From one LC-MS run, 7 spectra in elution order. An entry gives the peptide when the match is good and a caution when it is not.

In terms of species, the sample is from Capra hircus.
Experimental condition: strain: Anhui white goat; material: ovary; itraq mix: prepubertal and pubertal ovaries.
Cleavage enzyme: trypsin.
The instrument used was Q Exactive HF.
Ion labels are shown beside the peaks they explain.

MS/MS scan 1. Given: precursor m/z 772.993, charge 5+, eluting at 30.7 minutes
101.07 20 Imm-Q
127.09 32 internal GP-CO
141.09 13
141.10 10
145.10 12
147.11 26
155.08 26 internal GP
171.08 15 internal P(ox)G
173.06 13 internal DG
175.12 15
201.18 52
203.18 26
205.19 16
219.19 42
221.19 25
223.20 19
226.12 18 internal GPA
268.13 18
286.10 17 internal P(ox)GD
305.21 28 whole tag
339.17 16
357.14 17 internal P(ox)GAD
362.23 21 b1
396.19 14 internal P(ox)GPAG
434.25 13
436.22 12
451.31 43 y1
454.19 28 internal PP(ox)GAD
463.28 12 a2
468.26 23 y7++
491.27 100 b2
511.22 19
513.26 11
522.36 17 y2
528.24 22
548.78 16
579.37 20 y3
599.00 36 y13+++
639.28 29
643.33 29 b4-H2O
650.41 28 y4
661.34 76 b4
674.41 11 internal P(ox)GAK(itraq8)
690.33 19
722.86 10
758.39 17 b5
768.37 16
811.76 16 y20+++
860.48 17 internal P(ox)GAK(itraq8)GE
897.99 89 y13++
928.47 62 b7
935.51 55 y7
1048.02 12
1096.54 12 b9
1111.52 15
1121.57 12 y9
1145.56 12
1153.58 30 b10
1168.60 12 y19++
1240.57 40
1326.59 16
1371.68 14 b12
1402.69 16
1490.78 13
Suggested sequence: (itraq8)-GEP(ox)GPP(ox)GPAGFAGPP(ox)GADGQP(ox)GAK(itraq8)GEP(ox)GDAGAK(itraq8)
Estimated probability: 70%
Also possible: -

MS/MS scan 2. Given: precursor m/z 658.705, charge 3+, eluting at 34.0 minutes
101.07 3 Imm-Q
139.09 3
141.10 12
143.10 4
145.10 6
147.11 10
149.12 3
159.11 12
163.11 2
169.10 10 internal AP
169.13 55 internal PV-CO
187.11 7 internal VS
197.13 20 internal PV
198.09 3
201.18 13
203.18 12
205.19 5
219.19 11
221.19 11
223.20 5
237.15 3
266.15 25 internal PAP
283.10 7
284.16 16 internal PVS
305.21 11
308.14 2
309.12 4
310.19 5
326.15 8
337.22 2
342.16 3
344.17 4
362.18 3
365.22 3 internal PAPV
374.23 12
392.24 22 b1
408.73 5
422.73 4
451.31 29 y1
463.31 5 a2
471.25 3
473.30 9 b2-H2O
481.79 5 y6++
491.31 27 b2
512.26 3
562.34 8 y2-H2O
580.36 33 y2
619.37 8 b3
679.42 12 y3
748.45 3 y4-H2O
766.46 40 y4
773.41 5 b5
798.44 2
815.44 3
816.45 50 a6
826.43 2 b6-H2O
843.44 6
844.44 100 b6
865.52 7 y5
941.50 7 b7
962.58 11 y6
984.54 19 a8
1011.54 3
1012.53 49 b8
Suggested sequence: (itraq8)-SVQN(-nh3)GAPAPVSVEK(itraq8)
Estimated probability: 70%
Also possible: -

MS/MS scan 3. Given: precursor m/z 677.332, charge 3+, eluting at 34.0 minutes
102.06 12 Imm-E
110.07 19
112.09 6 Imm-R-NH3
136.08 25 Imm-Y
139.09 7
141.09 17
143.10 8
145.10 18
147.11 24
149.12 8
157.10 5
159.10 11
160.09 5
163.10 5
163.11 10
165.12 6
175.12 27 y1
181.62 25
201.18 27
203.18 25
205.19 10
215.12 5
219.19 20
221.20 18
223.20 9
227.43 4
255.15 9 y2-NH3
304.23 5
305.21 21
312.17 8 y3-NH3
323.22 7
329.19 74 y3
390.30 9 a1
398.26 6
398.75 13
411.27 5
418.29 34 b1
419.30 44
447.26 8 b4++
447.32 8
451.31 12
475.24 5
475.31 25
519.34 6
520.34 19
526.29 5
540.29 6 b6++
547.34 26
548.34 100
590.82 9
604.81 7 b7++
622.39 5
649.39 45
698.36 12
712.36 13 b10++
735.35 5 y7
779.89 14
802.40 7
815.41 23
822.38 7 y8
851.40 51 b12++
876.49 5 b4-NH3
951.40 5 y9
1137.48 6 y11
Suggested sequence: (itraq8)-IFRD(cam)GEESGAYDGPR
Estimated probability: 40%
Also possible: (itraq8)-IFRDGE(cam)ESGAYDGPR 15%

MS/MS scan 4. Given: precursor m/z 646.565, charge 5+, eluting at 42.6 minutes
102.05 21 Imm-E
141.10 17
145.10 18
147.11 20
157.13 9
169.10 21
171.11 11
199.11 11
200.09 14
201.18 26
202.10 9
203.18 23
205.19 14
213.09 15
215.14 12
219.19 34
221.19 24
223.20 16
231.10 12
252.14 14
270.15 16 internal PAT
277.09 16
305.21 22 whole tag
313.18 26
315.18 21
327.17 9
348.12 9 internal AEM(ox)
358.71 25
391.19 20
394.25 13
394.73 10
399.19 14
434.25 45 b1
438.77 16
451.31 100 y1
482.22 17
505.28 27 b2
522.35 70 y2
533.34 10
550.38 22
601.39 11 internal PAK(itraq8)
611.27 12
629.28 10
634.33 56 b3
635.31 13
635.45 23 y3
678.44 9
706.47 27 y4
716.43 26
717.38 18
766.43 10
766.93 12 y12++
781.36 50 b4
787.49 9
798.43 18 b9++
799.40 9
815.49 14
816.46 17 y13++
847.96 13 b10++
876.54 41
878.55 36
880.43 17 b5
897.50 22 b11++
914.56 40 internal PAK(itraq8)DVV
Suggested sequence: (itraq8)-EAEM(ox)VPAK(itraq8)DVVPATETEVALAK(itraq8) as its M+2 isotope
Estimated probability: 99%
Also possible: -

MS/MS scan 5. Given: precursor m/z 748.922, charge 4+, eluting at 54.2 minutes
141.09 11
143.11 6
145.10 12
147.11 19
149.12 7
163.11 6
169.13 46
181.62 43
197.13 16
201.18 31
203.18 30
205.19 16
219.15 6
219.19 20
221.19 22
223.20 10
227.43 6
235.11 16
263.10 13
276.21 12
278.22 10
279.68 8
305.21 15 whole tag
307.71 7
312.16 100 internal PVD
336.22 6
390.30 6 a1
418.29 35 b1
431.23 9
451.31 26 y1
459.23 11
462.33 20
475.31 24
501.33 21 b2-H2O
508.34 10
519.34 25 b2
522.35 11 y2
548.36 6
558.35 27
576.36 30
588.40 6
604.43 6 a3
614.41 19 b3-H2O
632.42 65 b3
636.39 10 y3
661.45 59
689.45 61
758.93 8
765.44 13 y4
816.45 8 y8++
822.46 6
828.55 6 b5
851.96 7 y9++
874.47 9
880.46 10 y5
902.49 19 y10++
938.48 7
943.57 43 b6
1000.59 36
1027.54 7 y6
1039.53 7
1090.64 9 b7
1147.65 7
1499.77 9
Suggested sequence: (itraq8)-ITLPVDFVTAD(cam)K(itraq8)FDENAK(itraq8)
Estimated probability: 65%
Also possible: -

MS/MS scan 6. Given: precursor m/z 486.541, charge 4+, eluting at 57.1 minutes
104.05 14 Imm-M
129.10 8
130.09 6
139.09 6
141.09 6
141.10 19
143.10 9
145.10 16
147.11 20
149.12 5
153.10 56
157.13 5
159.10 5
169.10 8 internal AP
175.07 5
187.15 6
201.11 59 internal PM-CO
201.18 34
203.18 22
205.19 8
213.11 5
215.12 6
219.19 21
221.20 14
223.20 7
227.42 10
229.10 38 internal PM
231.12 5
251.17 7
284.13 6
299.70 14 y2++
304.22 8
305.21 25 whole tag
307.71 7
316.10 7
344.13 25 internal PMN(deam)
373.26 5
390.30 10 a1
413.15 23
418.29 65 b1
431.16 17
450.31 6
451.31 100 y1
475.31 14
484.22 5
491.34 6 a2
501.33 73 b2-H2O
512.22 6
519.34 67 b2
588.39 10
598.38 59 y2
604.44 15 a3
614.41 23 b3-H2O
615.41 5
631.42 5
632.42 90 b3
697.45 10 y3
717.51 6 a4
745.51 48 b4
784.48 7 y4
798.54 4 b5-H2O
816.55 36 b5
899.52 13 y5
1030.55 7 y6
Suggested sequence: (itraq8)-LTLLAPMN(deam)SVFK(itraq8)
Estimated probability: 90%
Also possible: -

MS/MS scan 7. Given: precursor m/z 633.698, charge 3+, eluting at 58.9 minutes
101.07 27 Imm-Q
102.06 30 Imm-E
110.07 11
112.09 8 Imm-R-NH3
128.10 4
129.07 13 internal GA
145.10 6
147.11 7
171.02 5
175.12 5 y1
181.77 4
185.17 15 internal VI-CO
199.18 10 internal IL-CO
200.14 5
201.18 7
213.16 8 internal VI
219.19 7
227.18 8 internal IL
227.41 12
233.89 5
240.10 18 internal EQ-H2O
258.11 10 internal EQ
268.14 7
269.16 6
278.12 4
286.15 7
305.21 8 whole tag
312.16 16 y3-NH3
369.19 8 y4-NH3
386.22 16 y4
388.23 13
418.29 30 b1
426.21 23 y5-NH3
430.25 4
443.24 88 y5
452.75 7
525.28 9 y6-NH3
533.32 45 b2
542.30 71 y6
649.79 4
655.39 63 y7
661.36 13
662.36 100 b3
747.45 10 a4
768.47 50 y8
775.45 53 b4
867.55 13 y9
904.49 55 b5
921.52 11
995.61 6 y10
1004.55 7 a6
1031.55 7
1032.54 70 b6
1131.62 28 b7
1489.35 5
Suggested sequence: (itraq8)-LDEIEQVILVGGAT(-h2o)R
Estimated probability: 85%
Also possible: -